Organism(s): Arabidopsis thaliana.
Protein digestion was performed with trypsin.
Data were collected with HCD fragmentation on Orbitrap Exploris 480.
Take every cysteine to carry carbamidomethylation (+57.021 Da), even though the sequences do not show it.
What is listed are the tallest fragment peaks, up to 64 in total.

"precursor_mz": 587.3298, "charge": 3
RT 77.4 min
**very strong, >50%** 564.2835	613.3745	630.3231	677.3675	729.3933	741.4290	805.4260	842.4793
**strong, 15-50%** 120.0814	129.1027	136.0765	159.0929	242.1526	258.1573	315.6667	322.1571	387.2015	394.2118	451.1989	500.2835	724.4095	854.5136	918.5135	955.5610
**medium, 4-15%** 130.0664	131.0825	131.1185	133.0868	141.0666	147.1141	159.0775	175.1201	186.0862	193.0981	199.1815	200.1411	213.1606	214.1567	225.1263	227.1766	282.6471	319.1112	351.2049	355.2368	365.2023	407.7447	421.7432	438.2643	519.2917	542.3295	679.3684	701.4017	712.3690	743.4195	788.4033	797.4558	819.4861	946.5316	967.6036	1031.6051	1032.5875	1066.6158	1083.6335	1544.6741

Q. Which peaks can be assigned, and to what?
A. {"b3-H2O 2+": 120.08, "int TG-CO": 131.08, "int TG-H2O": 141.07, "int TG": 159.08, "y1": 175.12, "int LL-CO": 199.18, "b2": 200.14, "int VL": 213.16, "int LQ-CO": 214.16, "int LL": 227.18, "int LQ": 242.15, "y2-CH4SO": 258.16, "y4 2+": 282.65, "b7 2+": 315.67, "y2": 322.16, "int LLQ": 355.24, "b8 2+": 365.20, "y3-CH4SO": 387.20, "y6-H2O 2+": 394.21, "b9 2+": 421.74, "y3": 451.20, "y4-CH4SO": 500.28, "y4": 564.28, "y5-CH4SO": 613.37, "b7": 630.32, "y5": 677.37, "a8": 701.40, "b8-NH3": 712.37, "b8": 729.39, "y6-CH4SO": 741.43, "y13-H2O 2+": 743.42, "y6-NH3": 788.40, "y6": 805.43, "b9": 842.48, "y7-CH4SO": 854.51, "y7": 918.51, "b10": 955.56, "y8-CH4SO": 967.60, "y8": 1031.61, "b11": 1083.63}

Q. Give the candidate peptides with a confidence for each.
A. AKGSTGQVLLQLLEM(+15.99)R (99%)

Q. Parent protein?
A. Small ribosomal subunit protein uS4c (rps4, P56799), residues 75 to 90.

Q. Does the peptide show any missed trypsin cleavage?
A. Yes, 1; the enzyme did not cut after K2.

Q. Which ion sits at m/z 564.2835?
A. The peak at m/z 564.2835 comes from y4, that is, the last 4 residues (LEMR), charge 1+.